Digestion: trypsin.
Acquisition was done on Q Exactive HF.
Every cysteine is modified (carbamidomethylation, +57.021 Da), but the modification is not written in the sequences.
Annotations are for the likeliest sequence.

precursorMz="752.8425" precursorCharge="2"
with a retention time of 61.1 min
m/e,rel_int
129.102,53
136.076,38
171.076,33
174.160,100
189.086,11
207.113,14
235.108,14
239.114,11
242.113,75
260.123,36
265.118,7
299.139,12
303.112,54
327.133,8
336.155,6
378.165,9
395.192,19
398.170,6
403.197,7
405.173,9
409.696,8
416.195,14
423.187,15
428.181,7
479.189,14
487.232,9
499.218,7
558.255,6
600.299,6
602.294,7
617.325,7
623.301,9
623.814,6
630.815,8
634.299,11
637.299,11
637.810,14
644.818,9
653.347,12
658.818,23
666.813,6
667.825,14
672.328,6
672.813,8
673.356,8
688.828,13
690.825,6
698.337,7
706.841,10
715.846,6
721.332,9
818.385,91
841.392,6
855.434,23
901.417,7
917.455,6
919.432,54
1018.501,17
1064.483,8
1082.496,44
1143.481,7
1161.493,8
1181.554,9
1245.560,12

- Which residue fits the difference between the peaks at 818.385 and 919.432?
  Observed 101.047, residue mass 101.048, matched to threonine (T).

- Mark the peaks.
  303.112 y2; 416.195 y3; 487.232 y4; 634.299 y5; 721.332 y6; 818.385 y7; 409.696 y7²⁺; 919.432 y8; 1082.496 y9; 1245.560 y10; 189.086 b2; 260.123 b3; 423.187 b4; 239.114 y2-CH4SO; 855.434 y8-CH4SO; 901.417 y8-H2O; 1018.501 y9-CH4SO; 1064.483 y9-H2O; 1181.554 y10-CH4SO; 171.076 b2-H2O; 242.113 b3-H2O; 405.173 b4-H2O; 395.192 a4; 207.113 internal-AY-CO; 235.108 internal-AY; 265.118 internal-YT; 299.139 internal-YY-CO; 327.133 internal-YY; 336.155 internal-TAY; 398.170 internal-AYY; 403.197 internal-PSFA; 428.181 internal-YYT; 499.218 internal-TAYY; 136.076 immonium Y

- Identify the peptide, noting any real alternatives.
  * STAYYTPSFAIHM[Oxidation]: 0.99

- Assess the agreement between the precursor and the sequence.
  m/z (calc) = 752.8425; error = 0.0 ppm.

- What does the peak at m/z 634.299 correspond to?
  For m/z 634.299, the assignment is y5: the last 5 residues (FAIHM), charge 1+.

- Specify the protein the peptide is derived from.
  Aggregation promoting factor (JH395_13950, A0A165FMH3, Lactiplantibacillus plantarum), residues 343 to 355; the same sequence is also encoded elsewhere (other genes: 1).